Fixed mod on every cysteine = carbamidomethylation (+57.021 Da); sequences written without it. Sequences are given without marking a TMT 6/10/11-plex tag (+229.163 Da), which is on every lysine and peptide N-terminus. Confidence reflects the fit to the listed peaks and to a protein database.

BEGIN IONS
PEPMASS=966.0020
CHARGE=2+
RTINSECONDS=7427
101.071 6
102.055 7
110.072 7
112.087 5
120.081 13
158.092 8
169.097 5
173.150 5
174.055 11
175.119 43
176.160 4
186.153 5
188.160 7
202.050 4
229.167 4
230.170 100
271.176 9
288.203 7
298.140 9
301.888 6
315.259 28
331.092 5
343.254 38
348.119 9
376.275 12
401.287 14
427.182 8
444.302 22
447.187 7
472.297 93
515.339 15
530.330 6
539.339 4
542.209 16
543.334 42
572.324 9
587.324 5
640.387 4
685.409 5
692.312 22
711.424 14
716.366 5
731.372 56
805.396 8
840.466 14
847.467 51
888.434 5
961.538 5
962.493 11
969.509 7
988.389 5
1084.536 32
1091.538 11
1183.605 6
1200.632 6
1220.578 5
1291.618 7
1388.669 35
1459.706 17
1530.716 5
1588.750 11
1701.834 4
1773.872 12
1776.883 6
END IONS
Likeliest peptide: LEAPAEEDVW[+31.9898]EILR 90%
PTMs: dioxidation on W10 | Error: +0.4 ppm | Explained intensity: 80% | Measured neutral mass: 1929.989 Da | Stretches of unproven order: none
Peaks accounted for: tag ion = 230.170; b2 = 472.297; y5-NH3 = 731.372; y6 = 847.467; y1 = 175.119; b3 = 543.334; b1 = 343.254; y11 = 1388.669; b8 = 1084.536; a1 = 315.259; a2 = 444.302; y12 = 1459.706; internal PAEED = 542.209; a3 = 515.339; y3 = 401.287; b6 = 840.466; b5 = 711.424; y7 = 962.493; y13 = 1588.750; y8 = 1091.538; internal EAP = 298.140; internal W[+31.9898]E = 348.119; y2-NH3 = 271.176; y1-NH3 = 158.092; internal PAEE = 427.182; Imm-E = 102.055; y10 = 1291.618; internal VW[+31.9898]E = 447.187; b7 = 969.509; y2 = 288.203; y4 = 530.330; b9 = 1183.605; internal AP = 169.097; Imm-R-NH3 = 112.087; y9 = 1220.578; b11 = 1530.716; b4 = 640.387

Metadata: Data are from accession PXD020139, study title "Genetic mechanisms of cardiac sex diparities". Species sampled: Mus musculus. The sample: material: heart; mixed conditions: sexes and strains or genotypes in one TMT set; fraction: 3. Proteolytic enzyme: trypsin. The instrument was Q Exactive HF, and the fragmentation method was HCD.